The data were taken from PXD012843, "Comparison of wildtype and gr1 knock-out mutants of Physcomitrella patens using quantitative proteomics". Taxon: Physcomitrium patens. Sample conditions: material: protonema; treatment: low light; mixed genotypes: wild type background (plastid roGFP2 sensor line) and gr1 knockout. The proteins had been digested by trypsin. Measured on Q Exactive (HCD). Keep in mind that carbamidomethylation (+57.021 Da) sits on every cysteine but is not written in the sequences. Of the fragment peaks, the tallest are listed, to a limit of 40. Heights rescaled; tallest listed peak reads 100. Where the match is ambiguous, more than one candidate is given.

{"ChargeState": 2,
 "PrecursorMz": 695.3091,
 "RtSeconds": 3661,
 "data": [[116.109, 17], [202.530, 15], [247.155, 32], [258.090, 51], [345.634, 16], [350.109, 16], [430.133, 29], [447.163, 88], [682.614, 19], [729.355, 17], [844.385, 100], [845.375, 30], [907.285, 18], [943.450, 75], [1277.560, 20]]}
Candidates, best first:
1. RQESVEDVPCGN, 90%
Modified residues: only the fixed ones
Calculated monoisotopic mass: 1388.5990 Da
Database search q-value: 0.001
Order taken from the database: R1-E6, C10-N12
Assigned peaks:
m/z 258.090: int. PC
m/z 350.109: y3
m/z 430.133: y4-NH3
m/z 447.163: y4
m/z 729.355: b6
m/z 844.385: b7
m/z 943.450: b8